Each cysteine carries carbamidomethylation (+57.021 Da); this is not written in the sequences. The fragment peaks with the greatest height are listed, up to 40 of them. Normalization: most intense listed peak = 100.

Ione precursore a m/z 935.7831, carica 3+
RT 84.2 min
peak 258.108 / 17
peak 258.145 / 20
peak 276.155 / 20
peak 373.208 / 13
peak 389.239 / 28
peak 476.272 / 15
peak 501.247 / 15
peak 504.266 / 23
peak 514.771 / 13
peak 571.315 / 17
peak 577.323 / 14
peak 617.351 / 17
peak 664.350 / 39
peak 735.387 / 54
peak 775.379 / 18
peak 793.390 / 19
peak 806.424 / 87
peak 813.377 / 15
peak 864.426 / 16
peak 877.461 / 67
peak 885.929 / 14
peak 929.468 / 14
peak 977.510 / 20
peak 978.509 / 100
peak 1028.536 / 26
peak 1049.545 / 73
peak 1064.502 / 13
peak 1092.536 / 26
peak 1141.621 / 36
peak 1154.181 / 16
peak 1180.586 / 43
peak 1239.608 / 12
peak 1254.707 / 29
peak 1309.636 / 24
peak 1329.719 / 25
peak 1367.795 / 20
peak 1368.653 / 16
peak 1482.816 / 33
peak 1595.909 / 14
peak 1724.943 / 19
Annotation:
978.509 y10
806.424 y8
1049.545 y11
877.461 y9
735.387 y7
1180.586 y12
664.350 y6
389.239 y3
1092.536 b9
1309.636 y13
276.155 y2
977.510 b8
258.145 b2
793.390 b6
775.379 b6-H2O
258.108 internal EQ
864.426 b7
1368.653 b11
813.377 b13(2+)
476.272 y4
577.323 y5
1239.608 b10
Proposed peptide: EKLCYVALDFEQEMATAAASTSLEK (99%)
Theoretical neutral mass: 2804.3248 Da
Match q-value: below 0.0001
Another precursor seems to contribute: SRLQSEVEVLIIDLEK, charge 2, m/z 936.03; its peaks: y4 504.266, y5 617.351, b8 929.468, b9 1028.536, b10 1141.621, b11 1254.707, b12 1367.795, b13 1482.816, b15 1724.943

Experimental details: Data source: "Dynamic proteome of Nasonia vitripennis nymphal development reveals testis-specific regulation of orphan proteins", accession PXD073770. The sample comes from Nasonia vitripennis. The proteins had been digested by trypsin. Instrument used: Q Exactive HF.